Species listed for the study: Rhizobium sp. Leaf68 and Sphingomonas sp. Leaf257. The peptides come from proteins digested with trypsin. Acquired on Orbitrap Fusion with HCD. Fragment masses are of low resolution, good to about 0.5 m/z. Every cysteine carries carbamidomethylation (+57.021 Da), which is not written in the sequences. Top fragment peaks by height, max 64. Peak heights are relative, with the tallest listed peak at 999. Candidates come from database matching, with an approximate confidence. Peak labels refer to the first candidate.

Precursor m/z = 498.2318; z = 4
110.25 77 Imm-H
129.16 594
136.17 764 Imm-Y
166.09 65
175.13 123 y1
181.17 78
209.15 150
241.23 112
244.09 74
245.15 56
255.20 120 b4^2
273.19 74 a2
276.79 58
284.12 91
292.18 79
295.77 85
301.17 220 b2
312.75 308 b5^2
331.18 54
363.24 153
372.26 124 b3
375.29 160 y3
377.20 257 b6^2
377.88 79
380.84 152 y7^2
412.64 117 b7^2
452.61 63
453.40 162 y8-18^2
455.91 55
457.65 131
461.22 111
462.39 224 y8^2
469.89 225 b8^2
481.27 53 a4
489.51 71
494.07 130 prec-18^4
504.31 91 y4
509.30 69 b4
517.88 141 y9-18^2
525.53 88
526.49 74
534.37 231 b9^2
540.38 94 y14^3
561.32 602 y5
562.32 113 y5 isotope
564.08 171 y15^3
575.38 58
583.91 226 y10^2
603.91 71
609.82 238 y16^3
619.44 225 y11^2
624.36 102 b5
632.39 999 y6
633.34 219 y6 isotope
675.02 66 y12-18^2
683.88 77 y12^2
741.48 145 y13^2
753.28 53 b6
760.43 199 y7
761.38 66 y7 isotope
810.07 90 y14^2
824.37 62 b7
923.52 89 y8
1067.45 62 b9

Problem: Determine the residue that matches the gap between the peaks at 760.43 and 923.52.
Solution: Gap of 163.09 observed, consistent with residue mass 163.06 for tyrosine (Y).

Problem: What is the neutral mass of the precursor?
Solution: 1988.898 Da, obtained as 4 × (m/z − 1.00728).

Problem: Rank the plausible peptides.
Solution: YHAHDEANEYKAGETVR
Estimated probability: 99%